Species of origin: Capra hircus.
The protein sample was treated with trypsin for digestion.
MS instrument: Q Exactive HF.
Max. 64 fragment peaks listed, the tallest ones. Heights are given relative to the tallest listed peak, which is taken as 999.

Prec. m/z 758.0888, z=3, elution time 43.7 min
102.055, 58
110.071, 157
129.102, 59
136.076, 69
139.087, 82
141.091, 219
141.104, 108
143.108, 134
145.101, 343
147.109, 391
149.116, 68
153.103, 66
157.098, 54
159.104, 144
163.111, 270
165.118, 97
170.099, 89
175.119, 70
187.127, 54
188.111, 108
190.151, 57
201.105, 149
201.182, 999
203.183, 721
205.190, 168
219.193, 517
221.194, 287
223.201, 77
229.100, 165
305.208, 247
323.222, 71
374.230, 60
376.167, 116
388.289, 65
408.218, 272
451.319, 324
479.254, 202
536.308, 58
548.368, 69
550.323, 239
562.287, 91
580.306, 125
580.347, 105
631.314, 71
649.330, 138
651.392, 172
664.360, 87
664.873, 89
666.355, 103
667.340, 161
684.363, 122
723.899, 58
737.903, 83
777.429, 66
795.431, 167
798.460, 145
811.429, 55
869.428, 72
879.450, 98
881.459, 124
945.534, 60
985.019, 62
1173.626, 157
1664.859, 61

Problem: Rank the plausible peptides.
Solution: [iTRAQ8plex]-CATSK[iTRAQ8plex]PMFFAEK[iTRAQ8plex], 0.99

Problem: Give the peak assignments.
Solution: {"102.055": "imm E", "376.167": "int PMF", "408.218": "b1+", "451.319": "y1+", "479.254": "b2+", "550.323": "b5++", "562.287": "b3-H2O+", "580.306": "b3+", "649.330": "b4-H2O+", "651.392": "y3+", "664.360": "b7++", "667.340": "b4+", "737.903": "b8++", "798.460": "y4+", "811.429": "b9++", "945.534": "y5+", "1173.626": "y7+"}

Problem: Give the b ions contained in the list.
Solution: b1, b2, b3, b4, b5, b7, b8 and b9.